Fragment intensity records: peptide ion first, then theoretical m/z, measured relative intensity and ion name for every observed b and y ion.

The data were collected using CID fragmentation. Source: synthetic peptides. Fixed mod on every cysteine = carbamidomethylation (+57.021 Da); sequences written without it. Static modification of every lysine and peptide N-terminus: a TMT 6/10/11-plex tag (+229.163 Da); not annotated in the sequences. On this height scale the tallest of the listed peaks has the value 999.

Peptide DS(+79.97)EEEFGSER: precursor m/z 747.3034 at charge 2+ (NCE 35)
304.162 40 y2+
345.197 789 b1+
362.667 10 y6++
391.194 40 y3+
448.215 270 y4+
491.709 50 y8++
512.195 240 b2+
575.208 10 y9++
595.283 999 y5+
641.238 130 b3+
724.326 889 y6+
770.281 320 b4+
853.369 390 y7+
899.323 529 b5+
982.411 889 y8+
1046.392 180 b6+
1103.413 50 b7+
1149.410 450 y9+
1190.445 30 b8+
1319.488 100 b9+

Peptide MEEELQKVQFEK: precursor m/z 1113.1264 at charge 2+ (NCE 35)
361.211 107 b1+
376.276 535 y1+
490.253 392 b2+
505.318 357 y2+
619.296 535 b3+
652.387 606 y3+
673.873 500 b7++
682.919 71 y7++
723.407 214 b8++
739.461 428 y8++
748.339 856 b4+
780.445 749 y4+
787.437 428 b9++
803.982 571 y9++
860.971 250 b10++
861.423 714 b5+
868.503 642 y10++
879.514 928 y5+
925.492 714 b11++
933.025 285 y11++
989.481 606 b6+
1236.772 678 y6+
1346.739 999 b7+
1364.830 392 y7+
1445.807 999 b8+
1477.914 428 y8+
1573.866 571 b9+
1606.957 250 y9+
1720.934 214 b10+
1736.000 250 y10+
1849.977 464 b11+
1865.042 178 y11+

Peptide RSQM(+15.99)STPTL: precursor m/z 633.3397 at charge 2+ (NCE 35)
330.202 30 y3+
468.742 20 b6++
567.792 40 b8++
601.362 999 b3+
936.477 30 b6+

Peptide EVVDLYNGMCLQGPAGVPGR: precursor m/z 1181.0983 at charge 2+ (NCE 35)
329.193 70 y3+
359.213 110 b1+
428.262 30 y4+
458.281 200 b2+
485.283 50 y5+
556.320 20 y6+
557.350 150 b3+
653.373 120 y7+
672.377 999 b4+
710.394 270 y8+
785.461 230 b5+
838.453 110 y9+
845.414 20 y16++
948.524 210 b6+
951.537 130 y10+
952.461 30 y18++
1001.995 20 y19++
1062.567 230 b7+
1111.568 150 y11+
1119.588 120 b8+
1242.608 80 y12+
1250.629 80 b9+
1299.630 210 y13+
1410.660 80 b10+
1413.673 370 y14+
1523.744 140 b11+
1576.736 310 y15+
1651.802 180 b12+
1689.820 619 y16+
1708.824 60 b13+
1804.847 240 y17+
1805.876 140 b14+
1876.913 30 b15+
1903.915 130 y18+
1933.935 70 b16+

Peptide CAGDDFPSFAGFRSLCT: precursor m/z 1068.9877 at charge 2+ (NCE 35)
390.201 50 b1+
461.238 40 b2+
518.259 30 b3+
633.286 290 b4+
636.313 20 y5+
748.313 999 b5+
783.382 20 y6+
829.385 70 b13++
838.872 10 y15++
840.403 60 y7+
872.901 50 b14++
874.391 20 y16++
895.382 180 b6+
911.440 80 y8+
929.443 90 b15++
992.435 40 b7+
1009.459 170 b16++
1058.509 10 y9+
1079.467 20 b8+
1145.541 40 y10+
1226.535 50 b9+
1242.594 240 y11+
1297.572 70 b10+
1354.594 20 b11+
1389.662 829 y12+
1501.662 10 b12+
1504.689 220 y13+
1619.716 10 y14+
1676.737 40 y15+
1747.774 40 y16+

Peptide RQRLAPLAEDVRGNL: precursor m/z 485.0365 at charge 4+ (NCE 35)
285.522 20 b5+++
303.166 10 y3+
317.873 80 b6+++
355.568 170 b7+++
379.247 460 b8+++
392.261 10 b4++
401.706 20 y7++
422.261 649 b9+++
427.780 30 b5++
437.225 20 y8++
459.267 60 y4+
460.603 589 b10+++
475.272 10 y13+++
476.306 60 b6++
493.767 20 y9++
532.848 270 b7++
542.293 10 y10++
545.660 110 b12+++
558.336 130 y5+
564.667 40 b13+++
568.367 210 b8++
602.681 999 b14+++
632.888 90 b9++
634.354 10 y12++
673.363 210 y6+
690.401 120 b10++
802.405 80 y7+
873.442 30 y8+

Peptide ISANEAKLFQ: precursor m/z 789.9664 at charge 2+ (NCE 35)
343.254 425 b1+
418.266 25 y5++
430.286 150 b2+
501.323 175 b3+
586.856 999 b7++
615.366 150 b4+
643.398 75 b8++
744.409 575 b5+
764.487 200 y4+
815.446 150 b6+
835.524 425 y5+
964.567 125 y6+
1078.609 200 y7+
1149.646 175 y8+
1172.704 75 b7+
1236.679 724 y9+

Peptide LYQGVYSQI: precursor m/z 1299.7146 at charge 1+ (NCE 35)
506.318 180 b2+
634.376 400 b3+
691.398 470 b4+
790.466 989 b5+
794.404 30 y7+
953.529 999 b6+
957.468 80 y8+
1040.561 609 b7+
1168.620 809 b8+

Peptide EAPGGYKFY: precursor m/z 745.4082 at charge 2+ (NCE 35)
329.150 10 y2+
359.213 539 b1+
430.250 549 b2+
527.303 30 b3+
530.787 60 y7++
566.305 50 y8++
581.337 480 b7++
584.324 30 b4+
641.346 220 b5+
654.871 549 b8++
686.407 80 y3+
804.409 70 b6+
849.471 50 y4+
906.492 50 y5+
963.514 90 y6+
1060.567 999 y7+
1131.604 370 y8+

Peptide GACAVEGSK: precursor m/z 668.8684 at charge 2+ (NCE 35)
287.192 150 b1+
325.190 20 y4++
358.229 370 b2+
376.276 450 y1+
463.308 270 y2+
490.258 190 y7++
518.259 300 b3+
520.329 999 y3+
589.297 699 b4+
649.372 709 y4+
688.365 529 b5+
748.440 360 y5+
817.408 749 b6+
819.477 430 y6+
874.429 150 b7+
961.461 300 b8+
979.508 799 y7+
1050.545 130 y8+

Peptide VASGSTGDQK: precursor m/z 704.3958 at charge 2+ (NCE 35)
329.239 190 b1+
376.276 100 y1+
400.276 140 b2+
487.308 250 b3+
504.334 899 y2+
504.762 100 y8++
540.280 40 y9++
544.329 90 b4+
619.361 80 y3+
631.361 150 b5+
676.383 180 y4+
732.409 50 b6+
777.430 60 y5+
789.430 20 b7+
864.462 50 y6+
904.457 999 b8+
921.484 110 y7+
1008.516 250 y8+
1032.516 50 b9+
1079.553 380 y9+

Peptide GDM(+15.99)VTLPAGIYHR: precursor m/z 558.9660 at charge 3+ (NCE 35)
175.119 20 y1+
312.178 40 y2+
358.696 10 y6++
402.219 50 b2+
407.222 50 y7++
463.764 100 y8++
475.241 140 y3+
514.288 120 y9++
549.254 150 b3+
588.325 60 y4+
637.340 20 y11++
645.347 220 y5+
648.322 110 b4+
694.853 30 y12++
716.384 110 y6+
749.370 220 b5+
750.890 140 b12++
813.437 999 y7+
862.454 480 b6+
926.521 50 y8+
959.507 20 b7+
1027.568 20 y9+
1087.566 10 b9+